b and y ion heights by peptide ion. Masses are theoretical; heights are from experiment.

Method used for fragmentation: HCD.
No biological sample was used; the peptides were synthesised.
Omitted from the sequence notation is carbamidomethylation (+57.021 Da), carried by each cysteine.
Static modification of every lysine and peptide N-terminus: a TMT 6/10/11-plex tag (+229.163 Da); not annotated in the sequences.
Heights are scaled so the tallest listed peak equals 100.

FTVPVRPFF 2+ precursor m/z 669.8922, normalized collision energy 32
377.2386 45 b1
478.2863 53 b2
566.3085 21 y4
577.3547 96 b3
665.3770 3 y5
674.4075 11 b4
762.4297 98 y6
773.4759 100 b5
861.4981 21 y7
962.5458 52 y8

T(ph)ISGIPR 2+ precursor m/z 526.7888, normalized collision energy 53
175.1190 97 y1
272.1717 100 y2
385.2558 5 y3
411.1842 9 b1
442.2773 16 y4
529.3093 36 y5
642.3933 9 y6

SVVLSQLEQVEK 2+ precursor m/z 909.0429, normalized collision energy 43
317.2022 76 b1
376.2757 44 y1
416.2707 100 b2
505.3183 31 y2
515.3391 85 b3
604.3867 17 y3
628.4232 38 b4
715.4551 24 b5
843.5137 22 b6
861.4879 10 y5
956.5978 9 b7
974.5720 8 y6
1085.6404 10 b8
1102.6306 5 y7
1189.6626 5 y8
1213.6990 5 b9
1302.7467 4 y9
1401.8151 3 y10

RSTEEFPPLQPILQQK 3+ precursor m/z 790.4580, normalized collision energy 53
193.6393 5 b1++
237.1553 5 b2++
287.6791 7 b3++
352.2004 50 b4++
376.2757 75 y1
386.2713 22 b1
416.7217 100 b5++
490.2560 35 b6++
504.3343 35 y2
538.7823 47 b7++
574.3510 8 b3
587.3087 3 b8++
632.3929 16 y3
703.3936 41 b4
745.4769 15 y4
832.4362 67 b5
955.6138 3 y6
979.5046 18 b6

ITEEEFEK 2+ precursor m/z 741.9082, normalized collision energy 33
343.2543 100 b1
376.2757 78 y1
444.3019 27 b2
505.3183 30 y2
573.3445 38 b3
652.3867 47 y3
702.3871 38 b4
781.4293 33 y4
831.4297 47 b5
910.4719 32 y5
978.4982 20 b6
1039.5145 18 y6
1107.5408 31 b7
1140.5623 85 y7

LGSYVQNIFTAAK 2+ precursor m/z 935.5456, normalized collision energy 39
343.2543 60 b1
376.2757 93 y1
400.2757 34 b2
447.3128 76 y2
487.3078 68 b3
518.3500 62 y3
619.3976 63 y4
650.3711 100 b4
749.4395 72 b5
766.4661 96 y5
877.4981 59 b6
879.5501 19 y6
991.5410 99 b7
993.5930 34 y7
1104.6251 56 b8
1121.6516 30 y8
1220.7201 15 y9
1251.6935 22 b9
1352.7412 18 b10
1383.7833 5 y10
1423.7783 8 b11
1470.8154 5 y11
1494.8154 7 b12
1527.8369 12 y12

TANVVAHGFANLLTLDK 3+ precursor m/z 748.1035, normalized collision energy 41
331.2179 9 b1
376.2757 100 y1
402.2550 11 b2
461.7690 40 b7++
490.2798 81 b8++
491.3027 43 y2
516.2979 57 b3
563.8140 20 b9++
599.3325 15 b10++
604.3867 23 y3
615.3663 84 b4
656.3540 19 b11++
705.4344 35 y4
712.8960 3 b12++
714.4348 68 b5
785.4719 76 b6
818.5185 18 y5
922.5308 4 b7
931.6025 3 y6
979.5522 1 b8
1045.6455 3 y7
1116.6826 2 y8
1320.7725 1 y10

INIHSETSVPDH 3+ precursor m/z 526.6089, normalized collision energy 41
156.0768 100 y1
271.1037 20 y2
343.2543 18 b1
354.2237 20 b4++
368.1565 41 y3
397.7397 19 b5++
457.2972 99 b2
462.2610 10 b6++
467.2249 3 y4
512.7849 4 b7++
556.3009 3 b8++
570.3813 79 b3
655.3046 1 y6
707.4402 13 b4
794.4722 2 b5
923.5148 1 b6

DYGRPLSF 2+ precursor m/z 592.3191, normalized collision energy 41
166.0863 25 y1
253.1183 20 y2
345.1971 53 b1
361.1952 27 b4++
366.2024 5 y3
409.7216 5 b5++
463.2551 20 y4
466.2636 9 b6++
508.2605 39 b2
509.7796 9 b7++
565.2819 39 b3
619.3562 3 y5
676.3777 53 y6
818.4358 3 b5
839.4410 100 y7

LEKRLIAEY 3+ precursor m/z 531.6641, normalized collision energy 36
182.0812 96 y1
343.2543 46 b1
415.2810 42 b3++
493.3316 17 b4++
549.8736 12 b5++
561.3477 100 y7++
606.4156 25 b6++
625.8690 42 y8++
641.9342 21 b7++
706.4555 46 b8++
764.4301 17 y6